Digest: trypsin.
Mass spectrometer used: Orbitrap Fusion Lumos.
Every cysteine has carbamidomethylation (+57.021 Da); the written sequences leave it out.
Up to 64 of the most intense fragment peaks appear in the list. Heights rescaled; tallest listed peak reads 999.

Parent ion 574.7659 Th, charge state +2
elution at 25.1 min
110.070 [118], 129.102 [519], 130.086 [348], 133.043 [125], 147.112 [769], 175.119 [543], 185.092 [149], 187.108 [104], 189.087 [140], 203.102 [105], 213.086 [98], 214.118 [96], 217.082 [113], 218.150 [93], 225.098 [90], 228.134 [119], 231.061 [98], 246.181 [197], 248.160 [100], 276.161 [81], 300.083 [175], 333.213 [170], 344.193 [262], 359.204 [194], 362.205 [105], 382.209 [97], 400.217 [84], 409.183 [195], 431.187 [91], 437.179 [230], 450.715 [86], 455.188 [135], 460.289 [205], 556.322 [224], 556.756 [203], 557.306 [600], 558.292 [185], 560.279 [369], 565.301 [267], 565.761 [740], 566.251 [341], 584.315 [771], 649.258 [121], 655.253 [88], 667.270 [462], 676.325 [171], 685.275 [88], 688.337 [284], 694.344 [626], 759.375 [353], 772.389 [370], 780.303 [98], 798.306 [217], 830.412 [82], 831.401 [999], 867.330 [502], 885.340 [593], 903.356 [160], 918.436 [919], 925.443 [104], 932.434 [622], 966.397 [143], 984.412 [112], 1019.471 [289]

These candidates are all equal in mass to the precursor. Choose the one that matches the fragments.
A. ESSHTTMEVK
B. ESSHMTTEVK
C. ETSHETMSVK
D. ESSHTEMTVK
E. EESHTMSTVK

Answer C: ETSHETMSVK. The b and y ions that match come to 6 for A, 6 for B, 10 for C, 6 for D and 5 for E.

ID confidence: high
What each peak is: 110.070 (imm H), 129.102 (y1-H2O), 130.086 (y1-NH3), 147.112 (y1), 187.108 (int SV), 189.087 (int TS), 203.102 (a2), 213.086 (b2-H2O), 225.098 (int SH), 246.181 (y2), 333.213 (y3), 437.179 (b4-H2O), 450.715 (y8-H2O 2+), 455.188 (b4), 565.301 (y5), 565.761 (precursor-H2O 2+), 566.251 (precursor-NH3 2+), 667.270 (b6-H2O), 685.275 (b6), 694.344 (y6), 798.306 (b7-H2O), 831.401 (y7), 885.340 (b8-H2O), 903.356 (b8), 918.436 (y8), 984.412 (b9-H2O)